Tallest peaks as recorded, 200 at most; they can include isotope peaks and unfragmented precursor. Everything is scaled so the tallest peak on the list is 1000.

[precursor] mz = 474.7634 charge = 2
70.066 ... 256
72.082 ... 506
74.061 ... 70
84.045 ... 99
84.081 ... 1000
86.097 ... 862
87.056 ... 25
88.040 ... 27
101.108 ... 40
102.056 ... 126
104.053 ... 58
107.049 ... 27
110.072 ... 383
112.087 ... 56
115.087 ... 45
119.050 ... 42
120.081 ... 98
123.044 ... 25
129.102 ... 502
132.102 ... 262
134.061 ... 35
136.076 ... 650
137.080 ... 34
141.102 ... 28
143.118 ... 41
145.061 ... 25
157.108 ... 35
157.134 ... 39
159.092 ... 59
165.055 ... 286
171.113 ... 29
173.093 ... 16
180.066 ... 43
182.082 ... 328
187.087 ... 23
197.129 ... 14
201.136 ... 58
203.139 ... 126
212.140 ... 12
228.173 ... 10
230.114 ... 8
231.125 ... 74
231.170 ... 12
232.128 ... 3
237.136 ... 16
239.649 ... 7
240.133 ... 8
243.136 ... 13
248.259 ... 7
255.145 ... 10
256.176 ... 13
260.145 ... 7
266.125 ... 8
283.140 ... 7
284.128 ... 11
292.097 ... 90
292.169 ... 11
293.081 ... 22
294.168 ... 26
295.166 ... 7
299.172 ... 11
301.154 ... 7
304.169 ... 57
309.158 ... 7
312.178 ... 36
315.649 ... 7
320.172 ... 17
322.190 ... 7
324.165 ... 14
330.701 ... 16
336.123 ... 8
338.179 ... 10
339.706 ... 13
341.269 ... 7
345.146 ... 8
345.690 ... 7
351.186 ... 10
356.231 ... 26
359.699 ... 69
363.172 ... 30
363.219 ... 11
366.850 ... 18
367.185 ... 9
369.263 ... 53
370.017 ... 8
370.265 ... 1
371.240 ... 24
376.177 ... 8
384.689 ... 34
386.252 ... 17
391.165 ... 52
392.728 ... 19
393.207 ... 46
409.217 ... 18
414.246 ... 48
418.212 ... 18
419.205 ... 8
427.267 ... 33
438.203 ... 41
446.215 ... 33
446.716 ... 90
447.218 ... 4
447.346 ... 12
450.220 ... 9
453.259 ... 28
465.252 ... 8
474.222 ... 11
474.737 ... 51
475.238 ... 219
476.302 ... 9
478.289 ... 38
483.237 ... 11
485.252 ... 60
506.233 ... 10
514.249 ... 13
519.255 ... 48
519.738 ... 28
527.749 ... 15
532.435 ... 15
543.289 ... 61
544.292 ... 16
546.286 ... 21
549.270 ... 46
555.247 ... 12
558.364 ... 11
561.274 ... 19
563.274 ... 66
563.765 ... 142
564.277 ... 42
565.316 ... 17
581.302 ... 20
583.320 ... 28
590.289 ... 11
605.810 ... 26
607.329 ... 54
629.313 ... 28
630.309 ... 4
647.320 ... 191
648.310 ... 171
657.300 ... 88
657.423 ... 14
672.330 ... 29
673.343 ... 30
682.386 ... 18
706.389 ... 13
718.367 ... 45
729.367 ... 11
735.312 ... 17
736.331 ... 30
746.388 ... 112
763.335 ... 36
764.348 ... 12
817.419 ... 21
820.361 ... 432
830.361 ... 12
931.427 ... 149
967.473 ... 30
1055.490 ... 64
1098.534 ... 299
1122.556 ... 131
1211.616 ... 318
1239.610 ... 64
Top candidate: SGM[Oxidation]VKQVAL
ID confidence: 99%
Modified residues: oxidation on M3 | Molecular formula: C40H73N11O13S | Mass error: +1.3 ppm | Bond coverage: 6 of 8 | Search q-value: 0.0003 | From protein: Golgi-resident adenosine 3',5'-bisphosphate 3'-phosphatase (BPNT2, Q9NX62) | Position in protein: 246-254 | Taxon: Homo sapiens | Measured neutral mass: 947.512 Da | Stretches of unproven order: S1-G2, K5-Q6
Assigned peaks:
72.082 → imm(V)
84.045 → imm(Q-NH3)
84.081 → imm(K-NH3)
86.097 → imm(L/I)
101.108 → imm(K)
104.053 → imm(M)
132.102 → y1
145.061 → b2
203.139 → y2
292.097 → b3
299.172 → internal-QVA
315.649 → b6-NH3++
324.165 → b6++
356.231 → internal-VKQ
363.172 → a4
391.165 → b4
409.217 → b8++
427.267 → internal-KQVA
558.364 → y5
583.320 → b6-CH4SO
629.313 → b6-H2O
647.320 → b6
682.386 → b7-CH4SO
729.367 → b7-NH3
746.388 → b7
817.419 → b8
Likely also present: RVSAEEAMKHVY, charge 3, m/z 473.91; its peaks: y1 182.082, b2 256.176, b4 414.246, y3 418.212, b5 543.289, b6 672.330

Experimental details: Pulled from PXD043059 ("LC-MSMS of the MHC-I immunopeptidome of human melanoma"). The sample was obtained from Homo sapiens. Recorded for this sample: extract: MHC class I immunoprecipitated peptides. Was there a digestion step? No, the peptides were measured without protease treatment. These spectra were measured on orbitrap.